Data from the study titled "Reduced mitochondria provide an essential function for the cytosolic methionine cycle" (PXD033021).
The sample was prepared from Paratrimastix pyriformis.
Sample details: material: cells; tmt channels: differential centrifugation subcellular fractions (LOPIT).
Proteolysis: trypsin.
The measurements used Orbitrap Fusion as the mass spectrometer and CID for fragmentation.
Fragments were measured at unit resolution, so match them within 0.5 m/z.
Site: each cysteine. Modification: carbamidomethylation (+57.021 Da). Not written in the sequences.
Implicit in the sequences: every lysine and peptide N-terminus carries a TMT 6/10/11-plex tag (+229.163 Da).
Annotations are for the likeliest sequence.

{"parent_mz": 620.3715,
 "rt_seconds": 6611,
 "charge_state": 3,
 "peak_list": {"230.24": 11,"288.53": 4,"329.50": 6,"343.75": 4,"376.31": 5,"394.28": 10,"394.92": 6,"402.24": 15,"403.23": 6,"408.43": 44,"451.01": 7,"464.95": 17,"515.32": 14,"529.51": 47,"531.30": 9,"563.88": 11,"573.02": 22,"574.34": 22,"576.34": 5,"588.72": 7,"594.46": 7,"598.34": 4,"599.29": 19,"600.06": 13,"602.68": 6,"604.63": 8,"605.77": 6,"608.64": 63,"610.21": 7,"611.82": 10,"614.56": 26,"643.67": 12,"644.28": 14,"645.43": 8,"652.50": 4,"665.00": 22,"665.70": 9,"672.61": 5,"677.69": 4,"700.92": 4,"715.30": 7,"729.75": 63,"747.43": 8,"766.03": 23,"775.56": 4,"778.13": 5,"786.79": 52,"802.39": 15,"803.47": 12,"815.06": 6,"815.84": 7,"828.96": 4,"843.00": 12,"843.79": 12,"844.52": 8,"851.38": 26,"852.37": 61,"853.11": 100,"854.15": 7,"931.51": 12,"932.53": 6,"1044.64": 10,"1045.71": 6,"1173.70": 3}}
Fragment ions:
b7^2+ 608.64
b9^2+ 729.75
b10^2+ 786.79
b5^2+ 529.51
b3^2+ 408.43
precursor-18^3+ 614.56
y11^2+ 766.03
b8^2+ 665.00
b6^2+ 573.02
b7-18^2+ 599.29
b4^2+ 464.95
y3 402.24
y7 802.39
y5 644.28
y8 931.51
b11^2+ 843.00
b6-18^2+ 563.88
y9 1044.64
y4 531.30
y6 715.30
y8 M+1 932.53
y9 M+1 1045.71
y3 M+1 403.23
b2^2+ 343.75
y10 1173.70
Putative peptide: VKELESAIENIR
How sure: firm, 99%
Mass error: -0.2 ppm
Cleavages seen: 11 of 11
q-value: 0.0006
Protein: 26S proteasome regulatory subunit 6B (PAPYR_3139, A0ABQ8UPX1)
Residues: 1943-1954
Protein's organism: Paratrimastix pyriformis
Observed mass: 1858.093 Da
Order not shown by the fragments: none